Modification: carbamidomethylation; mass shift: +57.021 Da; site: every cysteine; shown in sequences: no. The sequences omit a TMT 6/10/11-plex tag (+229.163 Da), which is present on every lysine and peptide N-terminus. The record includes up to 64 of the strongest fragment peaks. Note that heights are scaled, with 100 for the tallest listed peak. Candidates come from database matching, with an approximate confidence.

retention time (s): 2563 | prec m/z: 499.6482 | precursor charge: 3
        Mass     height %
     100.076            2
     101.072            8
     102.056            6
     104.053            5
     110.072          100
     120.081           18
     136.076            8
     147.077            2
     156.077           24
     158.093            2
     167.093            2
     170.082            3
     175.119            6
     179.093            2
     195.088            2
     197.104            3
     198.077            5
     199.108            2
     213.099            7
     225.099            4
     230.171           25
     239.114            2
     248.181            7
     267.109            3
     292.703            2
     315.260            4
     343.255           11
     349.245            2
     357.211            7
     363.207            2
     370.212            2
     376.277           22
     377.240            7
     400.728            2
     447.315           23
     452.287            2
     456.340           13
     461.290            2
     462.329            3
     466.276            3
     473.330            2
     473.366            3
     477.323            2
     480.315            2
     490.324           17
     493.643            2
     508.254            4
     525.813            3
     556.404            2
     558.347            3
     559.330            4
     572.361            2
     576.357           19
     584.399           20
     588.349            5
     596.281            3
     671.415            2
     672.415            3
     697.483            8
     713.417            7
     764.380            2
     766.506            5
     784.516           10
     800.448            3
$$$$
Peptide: LIQLSHEAK, confident
Modifications: only the fixed ones; Formula: C62[13C]8H119N15[15N]2O18; Calculated monoisotopic mass: 1495.9128 Da; Intensity explained: 66%; From protein: Cytidine aminohydrolase (I3KTB7); Residues: 265-273; Organism: Oreochromis niloticus; Observed mass: 1495.923 Da
What each peak is: 101.072 immonium Q; 102.056 immonium E; 110.072 immonium H; 197.104 internal SH-CO; 225.099 internal SH; 230.171 tag ion; 239.114 internal HE-CO; 267.109 internal HE; 315.260 a1; 343.255 b1; 357.211 y4++; 376.277 y1; 400.728 y5++; 447.315 y2; 452.287 b6-H2O++; 456.340 b2; 461.290 b6++; 493.643 prec-H2O+++; 525.813 b7++; 556.404 a3; 558.347 y3-H2O; 559.330 y3-NH3; 576.357 y3; 584.399 b3; 697.483 b4; 713.417 y4; 766.506 b5-H2O; 784.516 b5; 800.448 y5

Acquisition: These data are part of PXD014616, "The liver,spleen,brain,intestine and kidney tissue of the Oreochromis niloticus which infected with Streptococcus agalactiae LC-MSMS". The sample material stems from Oreochromis niloticus niloticus. Recorded for this sample: fraction: 5. Protein cleavage by trypsin. Instrument: Q Exactive (fragmentation by HCD).